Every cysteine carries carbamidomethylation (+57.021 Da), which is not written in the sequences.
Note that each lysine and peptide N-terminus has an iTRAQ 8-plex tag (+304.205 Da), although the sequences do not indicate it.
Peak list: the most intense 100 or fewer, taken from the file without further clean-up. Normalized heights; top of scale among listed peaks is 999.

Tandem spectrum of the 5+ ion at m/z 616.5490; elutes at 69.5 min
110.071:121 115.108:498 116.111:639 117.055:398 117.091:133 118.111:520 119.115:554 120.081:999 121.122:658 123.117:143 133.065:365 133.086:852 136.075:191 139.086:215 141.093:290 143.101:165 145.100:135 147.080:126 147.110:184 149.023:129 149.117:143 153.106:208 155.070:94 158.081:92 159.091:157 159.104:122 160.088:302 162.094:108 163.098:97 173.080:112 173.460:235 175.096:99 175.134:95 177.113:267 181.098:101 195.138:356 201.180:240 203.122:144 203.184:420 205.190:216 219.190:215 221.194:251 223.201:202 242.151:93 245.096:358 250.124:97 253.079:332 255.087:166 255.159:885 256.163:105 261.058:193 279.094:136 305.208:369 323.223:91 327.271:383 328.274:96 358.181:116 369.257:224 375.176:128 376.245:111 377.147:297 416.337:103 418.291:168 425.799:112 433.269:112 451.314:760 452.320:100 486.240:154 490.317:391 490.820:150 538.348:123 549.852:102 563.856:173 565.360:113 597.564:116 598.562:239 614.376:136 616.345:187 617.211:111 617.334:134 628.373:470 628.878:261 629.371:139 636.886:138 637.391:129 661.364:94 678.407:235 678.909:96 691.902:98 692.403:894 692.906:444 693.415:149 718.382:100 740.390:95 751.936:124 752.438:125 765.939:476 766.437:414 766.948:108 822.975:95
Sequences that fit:
#1 KIEFEQFLPM[Oxidation]LQAISNNK 99%
Chemical formula: C119[13C]21H228N33[15N]3O38S
Monoisotopic mass: 3077.7352 Da
Explained intensity: 35%
Bonds covered: 10 of 17
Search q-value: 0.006
Neutral mass: 3077.709 Da
Stretches of unproven order: P9-N16
Fragment assignments:
ion	m/z
y1	451.314
y2	565.360
y10++	718.382
b1++	369.257
b2++	425.799
b3++	490.317
b4++	563.856
b5++	628.373
b6++	692.403
b7++	765.939
y9-NH3++	661.364
tag ion	305.208
reporter ion	115.108
reporter ion	116.111
reporter ion	118.111
reporter ion	119.115
reporter ion	121.122
y1 iso1	452.320
b3++ iso1	490.820
b5++ iso1	628.878
b6++ iso1	692.906
b7++ iso1	766.437

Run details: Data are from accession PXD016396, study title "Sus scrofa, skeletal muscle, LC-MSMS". Taxonomy: Sus scrofa domesticus. Conditions of this sample: run type: fraction series; strain: Duroc x Landrace x Large White crossbred; material: longissimus dorsi skeletal muscle; multiplexed diets: control (1.31% lysine), lysine deficiency (0.83% lysine), lysine rescue, pooled reference; fraction: 12. Proteins were proteolysed with trypsin. These are HCD spectra acquired on Orbitrap Fusion.